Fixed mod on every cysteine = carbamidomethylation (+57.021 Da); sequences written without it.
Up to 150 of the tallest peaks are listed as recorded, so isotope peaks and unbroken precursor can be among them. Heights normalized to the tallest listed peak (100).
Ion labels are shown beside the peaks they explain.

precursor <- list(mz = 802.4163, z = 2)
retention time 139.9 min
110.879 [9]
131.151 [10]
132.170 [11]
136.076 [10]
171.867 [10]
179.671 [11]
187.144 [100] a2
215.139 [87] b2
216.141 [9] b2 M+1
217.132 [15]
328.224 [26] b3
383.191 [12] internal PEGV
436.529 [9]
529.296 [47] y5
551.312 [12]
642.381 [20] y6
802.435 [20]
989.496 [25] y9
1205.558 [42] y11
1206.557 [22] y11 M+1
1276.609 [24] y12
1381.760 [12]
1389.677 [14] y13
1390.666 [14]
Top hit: TILASETMDLPEGVK
Probability: 0.90
Monoisotopic mass: 1602.8175 Da
Explained intensity: 75%
Bond coverage: 6 of 14
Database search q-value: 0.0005
Protein: Large ribosomal subunit protein uL6 alpha-beta domain-containing protein (LOC112287569, A9S9E8)
Species: Physcomitrium patens
Measured neutral mass: 1602.818 Da
Residues the ladder does not order: T1-I2, S5-E6, T7-D9, P11-K15

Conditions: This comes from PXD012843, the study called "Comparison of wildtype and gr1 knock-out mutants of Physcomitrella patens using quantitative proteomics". Species of origin: Physcomitrium patens. The sample: material: protonema; treatment: high light; time: 1 h; mixed genotypes: wild type background (plastid roGFP2 sensor line) and gr1 knockout. The sample was digested using trypsin. Instrument: Q Exactive (fragmentation by HCD).